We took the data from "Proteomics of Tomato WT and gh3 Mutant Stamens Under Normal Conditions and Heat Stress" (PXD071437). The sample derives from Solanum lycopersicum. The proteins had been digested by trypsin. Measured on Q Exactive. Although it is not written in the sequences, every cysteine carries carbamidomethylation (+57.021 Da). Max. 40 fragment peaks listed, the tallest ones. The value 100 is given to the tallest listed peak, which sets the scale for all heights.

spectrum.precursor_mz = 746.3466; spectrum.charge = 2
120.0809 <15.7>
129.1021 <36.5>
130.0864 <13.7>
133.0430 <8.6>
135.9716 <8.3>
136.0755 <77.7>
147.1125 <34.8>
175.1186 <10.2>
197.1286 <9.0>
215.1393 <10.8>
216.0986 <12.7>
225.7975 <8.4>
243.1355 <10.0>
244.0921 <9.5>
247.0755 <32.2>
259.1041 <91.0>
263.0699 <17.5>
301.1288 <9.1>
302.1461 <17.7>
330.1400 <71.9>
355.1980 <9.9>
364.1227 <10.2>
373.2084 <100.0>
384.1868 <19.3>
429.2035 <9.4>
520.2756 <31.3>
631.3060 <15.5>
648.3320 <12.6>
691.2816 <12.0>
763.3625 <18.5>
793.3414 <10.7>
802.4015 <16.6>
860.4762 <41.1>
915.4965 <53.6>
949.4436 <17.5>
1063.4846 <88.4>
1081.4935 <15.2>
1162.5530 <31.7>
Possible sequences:
1. SGNAVNWDQFPEK, probability 0.99
Chemical formula: C66H94N18O22 | Theoretical neutral mass: 1490.6790 Da | Intensity explained: 64% | Cleavages seen: 9 of 12 | Protein match: Alpha-1,4 glucan phosphorylase (LOC101248295, A0A3Q7GCI2) | Location: 369-381 | Neutral mass: 1490.679 Da
Peak annotations:
y3	373.2084
b3	259.1041
y8	1063.4846
b4	330.1400
y1-H2O	129.1021
y1	147.1125
y9	1162.5530
y4	520.2756
y6	763.3625
a4	302.1461
y7	949.4436
imm F	120.0809
y5-NH3	631.3060
y1-NH3	130.0864
internal DQ-CO	216.0986
y5	648.3320
y3-H2O	355.1980
internal DQ	244.0921
b5	429.2035
internal NW	301.1288